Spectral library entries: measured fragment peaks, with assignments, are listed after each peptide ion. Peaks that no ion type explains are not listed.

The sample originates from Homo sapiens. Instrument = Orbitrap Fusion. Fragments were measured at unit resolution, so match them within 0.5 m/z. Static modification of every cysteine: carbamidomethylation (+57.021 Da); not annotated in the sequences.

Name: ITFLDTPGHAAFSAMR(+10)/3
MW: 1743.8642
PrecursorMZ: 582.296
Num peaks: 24
185.10 181 y1
187.13 508 a2
197.13 209 b2-H2O
215.13 207 b2
344.18 145 b3-H2O
450.62 372 y8(2+)
474.29 144 y4
479.29 176 y9(2+)
527.84 822 y10(2+)
578.40 370 y11(2+)
621.27 238 y5
626.93 199 y12-H2O(2+)
635.89 168 y12(2+)
692.34 682 y6
693.30 184 y6 isotope
763.31 646 y7
764.32 262 y7 isotope
900.40 189 y8
957.40 293 y9
958.40 167 y9 isotope
1054.42 999 y10
1055.43 479 y10 isotope
1155.50 145 y11
1270.53 199 y12
Est. probability: 0.99

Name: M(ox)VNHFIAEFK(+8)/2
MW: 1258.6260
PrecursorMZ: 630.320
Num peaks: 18
137.05 999 y1-H2O
155.03 813 y1
219.11 338 a2
247.07 183 b2
284.13 190 y2-H2O
302.20 617 y2
498.27 198 b4 or y8-H2O(2+)
507.34 161 y8(2+)
553.20 145 b9(2+)
615.24 198 y5
617.22 151 a5
645.23 186 b5
758.35 161 b6
762.39 212 y6
829.37 151 b7
899.44 167 y7
958.37 165 b8
1013.42 165 y8
Est. probability: 0.99

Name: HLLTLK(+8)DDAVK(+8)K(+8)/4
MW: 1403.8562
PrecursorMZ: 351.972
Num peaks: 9
137.07 999 y1-H2O
155.15 231 y1
223.15 354 a2
251.13 473 b2
273.22 99 y2-H2O
291.19 138 y2
346.22 272 y6(2+) or b3-H2O
364.17 97 b3
447.23 116 b4-H2O
Est. probability: 0.99

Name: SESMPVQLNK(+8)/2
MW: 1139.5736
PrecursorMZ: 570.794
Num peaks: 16
155.10 360 y1
189.09 725 a2
199.08 175 b2-H2O
217.08 857 b2
252.12 243 y2-NH3
269.16 214 y2
286.05 658 b3-H2O
304.10 612 b3
382.18 205 y3
493.30 175 y4-NH3
510.30 224 y4
706.43 999 y6
707.36 326 y6 isotope
924.43 308 y8
925.44 201 y8 isotope
958.43 183 a9
Est. probability: 0.99

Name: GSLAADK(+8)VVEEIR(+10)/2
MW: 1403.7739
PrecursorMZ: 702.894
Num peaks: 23
185.14 597 y1
240.10 915 b3-H2O
258.13 536 b3
298.21 702 y2
329.17 325 b4
427.21 256 y3
446.03 191 y7(2+)
539.08 193 y9(2+) or y4-NH3
556.35 243 y4
574.42 318 y10(2+)
655.32 700 y5
656.36 351 y5 isotope
693.70 175 precursor-H2O(2+)
754.36 754 y6
755.35 433 y6 isotope
890.49 810 y7
891.49 358 y7 isotope
1005.49 884 y8
1006.53 643 y8 isotope
1076.49 999 y9
1077.45 594 y9 isotope
1147.55 709 y10
1148.55 421 y10 isotope
Est. probability: 0.99

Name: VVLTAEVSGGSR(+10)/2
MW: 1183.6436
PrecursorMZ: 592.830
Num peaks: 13
171.08 999 a2
185.07 698 y1
199.14 848 b2
473.21 368 y5
572.30 373 y6
701.30 475 y7
702.31 154 y7 isotope
772.39 685 y8
773.37 284 y8 isotope
873.41 949 y9
874.36 449 y9 isotope
986.49 854 y10
987.45 509 y10 isotope
Est. probability: 0.99